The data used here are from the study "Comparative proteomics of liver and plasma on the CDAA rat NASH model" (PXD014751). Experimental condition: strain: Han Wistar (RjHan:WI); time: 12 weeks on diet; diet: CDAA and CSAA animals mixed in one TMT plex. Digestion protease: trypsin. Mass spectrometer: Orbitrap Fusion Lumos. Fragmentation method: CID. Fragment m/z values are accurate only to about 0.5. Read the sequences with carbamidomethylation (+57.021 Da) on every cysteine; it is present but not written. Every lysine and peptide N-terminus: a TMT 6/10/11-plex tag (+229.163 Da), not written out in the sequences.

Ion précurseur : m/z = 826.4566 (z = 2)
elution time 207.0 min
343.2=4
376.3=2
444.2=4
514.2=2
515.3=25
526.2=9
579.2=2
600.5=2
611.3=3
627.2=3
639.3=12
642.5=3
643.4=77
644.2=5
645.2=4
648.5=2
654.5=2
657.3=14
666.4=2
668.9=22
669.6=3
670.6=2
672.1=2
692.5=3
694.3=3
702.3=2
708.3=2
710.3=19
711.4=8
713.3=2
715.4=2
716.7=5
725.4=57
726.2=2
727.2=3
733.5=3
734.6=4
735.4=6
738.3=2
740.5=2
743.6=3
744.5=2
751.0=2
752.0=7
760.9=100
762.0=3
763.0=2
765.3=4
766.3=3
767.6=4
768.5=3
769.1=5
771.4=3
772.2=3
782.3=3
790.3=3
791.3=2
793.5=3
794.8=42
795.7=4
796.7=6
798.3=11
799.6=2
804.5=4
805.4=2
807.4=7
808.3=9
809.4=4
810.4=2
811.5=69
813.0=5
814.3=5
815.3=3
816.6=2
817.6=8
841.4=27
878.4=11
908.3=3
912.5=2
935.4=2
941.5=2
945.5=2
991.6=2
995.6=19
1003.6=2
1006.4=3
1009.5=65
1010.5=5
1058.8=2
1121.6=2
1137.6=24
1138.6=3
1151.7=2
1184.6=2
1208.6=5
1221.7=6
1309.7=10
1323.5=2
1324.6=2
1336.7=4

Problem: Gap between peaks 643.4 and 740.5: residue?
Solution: The distance between the peaks is 97.1, which fits the residue mass of proline (P), 97.1.

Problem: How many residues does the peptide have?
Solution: 14 residues in total.

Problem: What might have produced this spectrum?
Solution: LTAQPAPSPEDLAL 99%

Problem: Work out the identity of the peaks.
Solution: 343.2: b1+, 444.2: b2+, 515.3: b3+, 639.3: y6-H2O+, 643.4: b4+, 644.2: b4+ isotope, 657.3: y6+, 740.5: b5+, 793.5: b6-H2O+, 811.5: b6+, 817.6: p-H2O++, 841.4: y8+, 995.6: b8+, 1009.5: y10+, 1010.5: y10+ isotope, 1137.6: y11+, 1138.6: y11+ isotope, 1208.6: y12+, 1221.7: b10+, 1309.7: y13+, 1336.7: b11+

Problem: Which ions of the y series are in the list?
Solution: y6, y8, y10, y11, y12 and y13.

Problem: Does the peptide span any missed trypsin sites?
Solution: Missed cleavages: none.

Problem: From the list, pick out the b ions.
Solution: b1, b2, b3, b4, b5, b6, b8, b10 and b11.